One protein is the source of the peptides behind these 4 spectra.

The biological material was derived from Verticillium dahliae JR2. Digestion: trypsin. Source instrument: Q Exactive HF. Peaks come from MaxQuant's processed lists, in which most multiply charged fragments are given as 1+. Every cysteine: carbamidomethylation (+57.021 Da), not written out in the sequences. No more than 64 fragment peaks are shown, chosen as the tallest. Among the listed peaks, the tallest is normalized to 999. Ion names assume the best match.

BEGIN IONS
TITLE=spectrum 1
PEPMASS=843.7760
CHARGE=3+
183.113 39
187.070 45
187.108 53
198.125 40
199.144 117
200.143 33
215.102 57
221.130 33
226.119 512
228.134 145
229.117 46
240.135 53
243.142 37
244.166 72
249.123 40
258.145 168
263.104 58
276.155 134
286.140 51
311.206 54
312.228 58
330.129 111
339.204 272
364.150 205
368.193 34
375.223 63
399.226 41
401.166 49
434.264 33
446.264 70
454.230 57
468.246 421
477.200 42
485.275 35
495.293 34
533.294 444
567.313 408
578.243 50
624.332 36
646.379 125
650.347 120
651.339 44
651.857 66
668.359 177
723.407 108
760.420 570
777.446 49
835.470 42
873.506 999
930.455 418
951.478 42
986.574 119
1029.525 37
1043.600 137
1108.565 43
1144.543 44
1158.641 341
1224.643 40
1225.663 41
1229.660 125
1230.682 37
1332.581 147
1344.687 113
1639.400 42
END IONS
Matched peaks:
y2 +EK	276.155
y3 +V	375.223
y4 +A	446.264
y5 +S	533.294
y6 +I	646.379
y7 +N	760.420
y8 +I	873.506
y9 +I	986.574
y10 +G	1043.600
y11 +N(deam)	1158.641
y12 +A	1229.660
y13 +D	1344.687
b5	495.293
b6 +E	624.332
b7 +V	723.407
y2-H2O	258.145
y9-NH3^2+	485.275
int(DA)	187.070
int(DV-CO)	187.108
int(PQ-CO)	198.125
int(DV)	215.102
int(TF-CO)	221.130
int(PQ)	226.119
int(IN)	228.134
int(EV)	229.117
int(TF)	249.123
int(FD)	263.104
int(VDA)	286.140
int(DVD)	330.129
int(PQI)	339.204
int(TFD)	364.150
int(N(deam)GII)	399.226
int(DVDA)	401.166
int(PQIE)	468.246
int(FDVD)	477.200
int(PQIEV)	567.313
int(PQIEVT)	668.359
Proposed peptides:
- GVPQIEVTFDVDAN(deam)GIINISAVEK | 99%

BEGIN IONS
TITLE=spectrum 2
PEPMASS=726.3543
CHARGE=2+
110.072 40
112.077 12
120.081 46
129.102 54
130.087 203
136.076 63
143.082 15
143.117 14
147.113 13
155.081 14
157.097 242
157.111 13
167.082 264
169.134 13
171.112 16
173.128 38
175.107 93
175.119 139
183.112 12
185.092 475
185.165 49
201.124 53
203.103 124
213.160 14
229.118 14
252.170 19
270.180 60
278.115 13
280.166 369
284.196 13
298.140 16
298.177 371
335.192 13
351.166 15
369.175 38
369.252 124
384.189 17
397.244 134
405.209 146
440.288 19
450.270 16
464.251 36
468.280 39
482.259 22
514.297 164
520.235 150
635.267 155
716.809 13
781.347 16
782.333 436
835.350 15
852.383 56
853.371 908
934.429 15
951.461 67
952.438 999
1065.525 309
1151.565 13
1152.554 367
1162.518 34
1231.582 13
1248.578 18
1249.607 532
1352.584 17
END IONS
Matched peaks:
y1 +R	175.119
y3 +TE	405.209
y4 +D	520.235
y5 +N(deam)	635.267
y6 +F	782.333
y7 +A	853.371
y8 +V	952.438
y9 +I	1065.525
y10 +S	1152.554
y11 +P	1249.607
b2 +TT	203.103
y8-H2O	934.429
b2-H2O	185.092
b4-H2O	369.175
b5-H2O	482.259
a2	175.107
int(VA-CO)	143.117
int(VA)	171.112
int(SI-CO)	173.128
int(SI-H2O)	183.112
int(IV-CO)	185.165
int(SI)	201.124
int(IV)	213.160
int(PSI-H2O)	280.166
int(IVA)	284.196
int(PSI)	298.177
int(PSIV)	397.244
int(PSIVA)	468.280
Imm-F	120.081
Proposed peptides:
- TTPSIVAFN(deam)DTER | 99%

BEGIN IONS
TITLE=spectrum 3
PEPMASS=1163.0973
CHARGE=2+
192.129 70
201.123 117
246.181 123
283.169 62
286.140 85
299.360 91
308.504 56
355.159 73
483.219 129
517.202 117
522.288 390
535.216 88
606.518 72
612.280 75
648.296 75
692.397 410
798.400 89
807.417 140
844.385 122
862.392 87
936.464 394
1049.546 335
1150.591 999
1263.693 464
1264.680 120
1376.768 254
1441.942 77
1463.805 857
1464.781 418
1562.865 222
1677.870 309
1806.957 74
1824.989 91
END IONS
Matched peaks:
y2 +VK	246.181
y4 +FE	522.288
y6 +GI	692.397
y7 +D	807.417
y8 +E	936.464
y9 +I	1049.546
y10 +T	1150.591
y11 +L	1263.693
y12 +L	1376.768
y13 +S	1463.805
y14 +V	1562.865
y15 +D	1677.870
y16 +F	1824.989
b3 +DLG	286.140
b7	648.296
b9 +DV	862.392
y16-H2O	1806.957
b6-H2O	483.219
b9-H2O	844.385
a2	201.123
Proposed peptides:
- DLGGGTFDVSLLTIEDGIFEVK | 99%

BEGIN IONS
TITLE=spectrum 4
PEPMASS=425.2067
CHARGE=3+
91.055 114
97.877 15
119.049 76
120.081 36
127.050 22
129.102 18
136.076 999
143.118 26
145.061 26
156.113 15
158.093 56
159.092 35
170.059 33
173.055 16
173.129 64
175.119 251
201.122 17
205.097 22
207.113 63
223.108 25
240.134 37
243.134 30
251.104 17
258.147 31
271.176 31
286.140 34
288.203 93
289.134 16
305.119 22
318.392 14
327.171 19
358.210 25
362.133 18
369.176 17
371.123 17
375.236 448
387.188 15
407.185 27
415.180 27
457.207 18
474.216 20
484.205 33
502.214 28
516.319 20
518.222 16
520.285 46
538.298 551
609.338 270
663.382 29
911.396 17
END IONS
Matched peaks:
y1 +R	175.119
y2 +L	288.203
y3 +S	375.236
y4 +Y	538.298
y5 +A	609.338
b2 +N(deam)G	173.055
b3 +L	286.140
b4 +E	415.180
b5 +S	502.214
y1-NH3	158.093
y2-NH3	271.176
y3-NH3	358.210
y4-H2O	520.285
b5-H2O	484.205
a2	145.061
a3	258.147
a4	387.188
a5	474.216
int(SL-CO)	173.129
int(SL)	201.122
int(SY-CO)	223.108
int(LE)	243.134
int(SY)	251.104
Imm-Y	136.076
Proposed peptides:
- N(deam)GLESYAYSLR | 98%

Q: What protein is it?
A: Hsp70-like protein (BJF96_g302, A0A2J8E5I6).

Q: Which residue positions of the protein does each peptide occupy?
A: TTPSIVAFNDTER (38-50), DLGGGTFDVSLLTIEDGIFEVK (200-221), GVPQIEVTFDVDANGIINISAVEK (472-495), NGLESYAYSLR (542-552).

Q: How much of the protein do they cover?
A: 70 out of 651 residues (11%).